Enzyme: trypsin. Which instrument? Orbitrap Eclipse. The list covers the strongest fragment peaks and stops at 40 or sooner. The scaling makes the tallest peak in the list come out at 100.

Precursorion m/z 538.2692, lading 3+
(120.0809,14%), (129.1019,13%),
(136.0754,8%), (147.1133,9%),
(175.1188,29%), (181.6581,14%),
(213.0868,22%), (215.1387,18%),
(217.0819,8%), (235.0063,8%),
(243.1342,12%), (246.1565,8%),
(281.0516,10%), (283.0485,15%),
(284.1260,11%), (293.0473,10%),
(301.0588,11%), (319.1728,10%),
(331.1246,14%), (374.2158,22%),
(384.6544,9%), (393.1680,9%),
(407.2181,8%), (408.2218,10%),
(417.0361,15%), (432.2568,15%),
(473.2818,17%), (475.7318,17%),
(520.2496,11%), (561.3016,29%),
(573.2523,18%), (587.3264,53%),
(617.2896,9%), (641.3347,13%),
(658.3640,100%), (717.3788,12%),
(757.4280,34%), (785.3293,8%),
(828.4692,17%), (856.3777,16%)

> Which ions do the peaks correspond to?
175.1188 -> y1 +R; 246.1565 -> y2 +A; 374.2158 -> y3 +Q; 473.2818 -> y4 +V; 587.3264 -> y5 +N; 658.3640 -> y6 +A; 757.4280 -> y7 +V; 828.4692 -> y8 +A; 243.1342 -> b2 +IE; 573.2523 -> b5 +SEN; 785.3293 -> b7 +PD; 641.3347 -> y6-NH3; 215.1387 -> a2; 213.0868 -> PD internal; 217.0819 -> ES internal; 284.1260 -> PDA internal; 331.1246 -> SEN internal

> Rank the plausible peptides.
IESENPDAVANVQAR (confidence 0.99)